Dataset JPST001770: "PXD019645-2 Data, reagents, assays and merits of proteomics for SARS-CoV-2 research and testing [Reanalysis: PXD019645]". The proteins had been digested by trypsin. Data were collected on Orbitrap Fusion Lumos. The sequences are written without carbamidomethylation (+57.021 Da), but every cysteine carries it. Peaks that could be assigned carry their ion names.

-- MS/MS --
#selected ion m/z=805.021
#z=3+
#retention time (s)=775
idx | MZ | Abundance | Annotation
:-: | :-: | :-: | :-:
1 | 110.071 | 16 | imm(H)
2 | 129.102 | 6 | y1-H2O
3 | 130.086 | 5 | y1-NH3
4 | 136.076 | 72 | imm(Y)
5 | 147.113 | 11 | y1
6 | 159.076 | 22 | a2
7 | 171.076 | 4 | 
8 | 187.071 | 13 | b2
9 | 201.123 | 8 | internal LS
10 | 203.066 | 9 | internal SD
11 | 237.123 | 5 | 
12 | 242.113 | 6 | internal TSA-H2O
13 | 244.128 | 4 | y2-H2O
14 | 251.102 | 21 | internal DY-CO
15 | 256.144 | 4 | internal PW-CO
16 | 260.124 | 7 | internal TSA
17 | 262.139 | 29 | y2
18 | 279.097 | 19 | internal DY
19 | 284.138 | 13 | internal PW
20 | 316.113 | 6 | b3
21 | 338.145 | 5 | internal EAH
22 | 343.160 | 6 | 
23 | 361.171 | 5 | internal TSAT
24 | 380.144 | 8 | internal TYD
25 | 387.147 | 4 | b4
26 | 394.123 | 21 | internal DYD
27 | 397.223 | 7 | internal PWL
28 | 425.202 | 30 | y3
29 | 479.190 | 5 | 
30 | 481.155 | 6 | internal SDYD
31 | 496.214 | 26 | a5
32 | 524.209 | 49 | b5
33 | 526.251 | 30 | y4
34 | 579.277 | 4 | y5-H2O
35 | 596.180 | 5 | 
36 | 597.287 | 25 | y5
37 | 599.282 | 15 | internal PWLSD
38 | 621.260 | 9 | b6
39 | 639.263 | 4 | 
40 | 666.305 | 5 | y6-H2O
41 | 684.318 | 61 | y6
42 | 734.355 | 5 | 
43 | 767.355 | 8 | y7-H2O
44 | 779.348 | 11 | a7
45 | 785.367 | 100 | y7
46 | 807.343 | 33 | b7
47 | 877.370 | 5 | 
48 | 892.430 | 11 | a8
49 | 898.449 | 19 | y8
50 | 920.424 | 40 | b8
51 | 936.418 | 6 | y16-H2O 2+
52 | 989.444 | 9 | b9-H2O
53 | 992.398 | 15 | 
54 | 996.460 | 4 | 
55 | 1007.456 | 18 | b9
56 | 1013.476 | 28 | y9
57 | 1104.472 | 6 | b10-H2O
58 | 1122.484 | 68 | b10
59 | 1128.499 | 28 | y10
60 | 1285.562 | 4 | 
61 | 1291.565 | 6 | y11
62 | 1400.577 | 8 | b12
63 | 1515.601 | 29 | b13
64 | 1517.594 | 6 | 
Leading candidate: DAEAHPWLSDYDDLTSATYDK (prob. 0.99)
Explained intensity: 94%; Cleavages seen: 19 of 20; Neutral mass: 2412.041 Da; Residues whose order the peaks leave open: D1-A2